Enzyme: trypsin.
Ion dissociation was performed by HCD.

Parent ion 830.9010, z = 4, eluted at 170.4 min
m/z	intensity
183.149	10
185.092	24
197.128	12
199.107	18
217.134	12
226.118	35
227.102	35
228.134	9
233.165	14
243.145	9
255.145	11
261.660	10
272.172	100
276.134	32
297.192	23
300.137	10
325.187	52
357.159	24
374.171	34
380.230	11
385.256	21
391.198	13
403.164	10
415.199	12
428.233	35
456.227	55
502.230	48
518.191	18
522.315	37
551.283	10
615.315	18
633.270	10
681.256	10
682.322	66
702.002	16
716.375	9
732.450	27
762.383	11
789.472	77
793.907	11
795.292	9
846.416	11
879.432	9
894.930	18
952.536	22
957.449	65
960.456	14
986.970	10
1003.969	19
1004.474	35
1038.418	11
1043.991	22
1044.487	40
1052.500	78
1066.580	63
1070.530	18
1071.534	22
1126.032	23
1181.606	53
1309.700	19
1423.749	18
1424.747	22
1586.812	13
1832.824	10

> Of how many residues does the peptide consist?
Peptide length = 29 residues.

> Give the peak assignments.
272.17 y2, 385.26 y3, 522.32 y4, 261.66 y4++, 732.45 y6, 789.47 y7, 952.54 y8, 1066.58 y9, 1181.61 y10, 1309.70 y11, 1423.75 y12, 1586.81 y13, 793.91 y13++, 894.93 y15++, 960.46 y16++, 1003.97 y17++, 1052.50 y18++, 702.00 y18+++, 1126.03 y19++, 300.14 b3, 357.16 b4, 456.23 b5, 682.32 b7, 957.45 b9, 1070.53 b10, 255.15 y2-NH3, 1043.99 y18-NH3++, 428.23 a5, 185.09 int PS, 197.13 int VP, 199.11 int PE-CO, 226.12 int PAG, 227.10 int PE, 228.13 int AGV, 243.15 int NK, 276.13 int FQ, 325.19 int PAGV, 374.17 int PEF, 403.16 int PSMS, 502.23 int PEFQ, 518.19 int PSMSD, 551.28 int PAGVPE, 615.32 int PEFQI, 681.26 int PSMSDY, 762.38 int PEFQIF, 1004.47 y17++ M+1, 1044.49 y18-NH3++ M+1, 1071.53 b10 M+1, 1424.75 y12 M+1

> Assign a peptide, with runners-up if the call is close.
MPAGVPEFQIFPSMSDYNKDNYGPIHIPR
Confidence: confident, 98%
Runners-up: none

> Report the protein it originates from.
Signal peptidase I (lepB, Q8KCH1), residues 140 to 168.

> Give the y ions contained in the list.
y2, y3, y4, y6, y7, y8, y9, y10, y11, y12, y13, y15, y16, y17, y18 and y19.

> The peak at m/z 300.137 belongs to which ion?
The ion b3 gives the peak at m/z 300.137; it corresponds to the first 3 residues (MPA), charge 1+.